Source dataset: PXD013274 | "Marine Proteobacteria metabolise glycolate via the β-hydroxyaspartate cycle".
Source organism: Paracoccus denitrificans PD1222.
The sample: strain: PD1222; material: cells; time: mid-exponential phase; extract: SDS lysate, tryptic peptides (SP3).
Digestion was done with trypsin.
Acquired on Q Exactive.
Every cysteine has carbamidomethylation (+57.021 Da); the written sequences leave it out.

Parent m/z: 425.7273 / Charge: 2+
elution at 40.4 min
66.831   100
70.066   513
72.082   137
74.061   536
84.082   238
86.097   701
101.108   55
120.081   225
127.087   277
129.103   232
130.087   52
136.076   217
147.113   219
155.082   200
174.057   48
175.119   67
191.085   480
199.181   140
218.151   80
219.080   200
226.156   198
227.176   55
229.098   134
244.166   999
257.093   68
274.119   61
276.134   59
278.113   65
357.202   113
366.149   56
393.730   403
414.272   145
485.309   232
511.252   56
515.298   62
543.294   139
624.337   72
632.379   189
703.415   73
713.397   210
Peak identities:
244.17: y2
86.10: immonium L/I
70.07: immonium P
191.09: a2
393.73: precursor-CH4SO^2
84.08: immonium K-NH3
129.10: y1-H2O
485.31: y5
120.08: immonium F
147.11: y1
155.08: b2-CH4SO
219.08: b2
226.16: y2-H2O
632.38: y6
414.27: y4
543.29: b6-CH4SO
703.42: y7
276.13: internal FAG
366.15: b3
101.11: immonium K
130.09: y1-NH3
Peptide: M[Oxidation]AFAGLPK (very high, 99%)
Elemental formula: C39H63N9O10S | Calculated monoisotopic mass: 849.4419 Da | Share of listed intensity explained: 69% | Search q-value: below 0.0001 | Protein's organism: Paracoccus denitrificans | Order not shown by the fragments: G5-L6